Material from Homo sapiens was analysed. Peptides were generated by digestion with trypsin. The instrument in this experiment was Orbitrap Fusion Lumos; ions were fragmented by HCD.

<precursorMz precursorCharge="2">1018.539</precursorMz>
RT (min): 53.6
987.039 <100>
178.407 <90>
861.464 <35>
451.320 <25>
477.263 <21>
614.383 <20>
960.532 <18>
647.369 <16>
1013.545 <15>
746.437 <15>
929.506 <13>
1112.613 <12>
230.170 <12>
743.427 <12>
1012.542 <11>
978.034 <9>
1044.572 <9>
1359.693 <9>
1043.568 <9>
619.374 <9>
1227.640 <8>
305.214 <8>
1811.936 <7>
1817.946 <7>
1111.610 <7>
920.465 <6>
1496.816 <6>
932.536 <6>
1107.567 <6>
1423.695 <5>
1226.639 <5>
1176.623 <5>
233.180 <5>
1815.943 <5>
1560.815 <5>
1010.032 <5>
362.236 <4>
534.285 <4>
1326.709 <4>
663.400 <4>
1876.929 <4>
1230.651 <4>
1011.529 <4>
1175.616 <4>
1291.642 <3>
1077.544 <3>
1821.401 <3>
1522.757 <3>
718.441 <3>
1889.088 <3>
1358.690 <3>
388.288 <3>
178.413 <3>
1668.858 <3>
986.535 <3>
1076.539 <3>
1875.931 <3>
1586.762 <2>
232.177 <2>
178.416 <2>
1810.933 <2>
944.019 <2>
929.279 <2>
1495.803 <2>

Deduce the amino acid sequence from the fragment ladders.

The precursor sits at m/z 1018.539 with charge 2+, so the neutral mass is 2035.063 Da.

Reading the y ions from the C-terminus, with water plus a proton (19.018) as the start:
y1 451.320: +432.302 = K(+304.21)
y2 614.383: +163.063 = Y
y3 743.427: +129.044 = E
y4 929.506: +186.079 = W
y5 1076.539: +147.033 = M(+15.99)
y6 1175.616: +99.077 = V
Step from the final y ion to the whole peptide (MH+): 860.45 = a gap of unknown composition

In the b series, reading runs from the N-terminus and begins at a proton (1.007):
b1 362.236: +361.229 = G with the terminal +304.21
b2 477.263: +115.027 = D
b3 534.285: +57.022 = G
b4 647.369: +113.084 = L/I
b5 746.437: +99.068 = V
b6 861.464: +115.027 = D
b7 960.532: +99.068 = V
b8 1107.567: +147.035 = M(+15.99)

The matching peptide is [TMTpro]-GDGLVDVM[Oxidation]WEYK[TMTpro]; 2035.058 Da is its calculated mass. The masses do not tell L from I, so that choice is not read from the ladders.

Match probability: 0.99
Peak labels: 305.214 = cleaved tag, 362.236 = b1, 451.320 = y1, 477.263 = b2, 534.285 = b3, 614.383 = y2, 619.374 = a4, 647.369 = b4, 718.441 = a5, 743.427 = y3, 746.437 = b5, 861.464 = b6, 929.506 = y4, 932.536 = a7, 960.532 = b7, 986.535 = p-CH4SO++, 1010.032 = p-NH3++, 1012.542 = y5-CH4SO, 1043.568 = b8-CH4SO, 1044.572 = b8-CH4SO isotope, 1076.539 = y5, 1077.544 = y5 isotope, 1107.567 = b8, 1111.610 = y6-CH4SO, 1175.616 = y6, 1226.639 = y7-CH4SO, 1358.690 = b10-CH4SO, 1495.803 = y10-CH4SO